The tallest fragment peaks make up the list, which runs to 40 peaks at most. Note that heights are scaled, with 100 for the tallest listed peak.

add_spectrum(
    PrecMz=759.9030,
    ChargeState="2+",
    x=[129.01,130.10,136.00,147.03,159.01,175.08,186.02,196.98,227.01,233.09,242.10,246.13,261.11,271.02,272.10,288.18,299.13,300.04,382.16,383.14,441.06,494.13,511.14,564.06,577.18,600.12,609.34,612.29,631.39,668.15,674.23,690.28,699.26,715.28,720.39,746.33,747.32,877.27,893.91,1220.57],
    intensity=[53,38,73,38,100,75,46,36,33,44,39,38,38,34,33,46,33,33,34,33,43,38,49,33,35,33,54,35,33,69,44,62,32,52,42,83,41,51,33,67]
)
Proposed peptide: GAGLTELMHYSLVK
Confidence: 0.99
PTMs: none
Formula: C68H111N17O20S
Precursor error: +0.2 ppm
Bonds covered: 8 of 13
Protein match: Phenylalanine--tRNA ligase beta subunit (pheT, Q113M0)
Peaks accounted for:
b(2): 129.01
Y immonium: 136.00
y(1): 147.03
b(3): 186.02
y(2): 246.13
b(4): 299.13
b(5)-H2O: 382.16
y(5): 609.34
y(6): 746.33
y(6) isotope: 747.32
y(7): 877.27
y(10): 1220.57

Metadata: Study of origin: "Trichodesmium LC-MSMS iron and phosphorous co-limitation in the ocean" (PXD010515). The material is from Trichodesmium erythraeum IMS101. The sample: strain: IMS101. Digested with trypsin. The spectra were recorded on Orbitrap Fusion. Fragment tolerance: 0.5 m/z.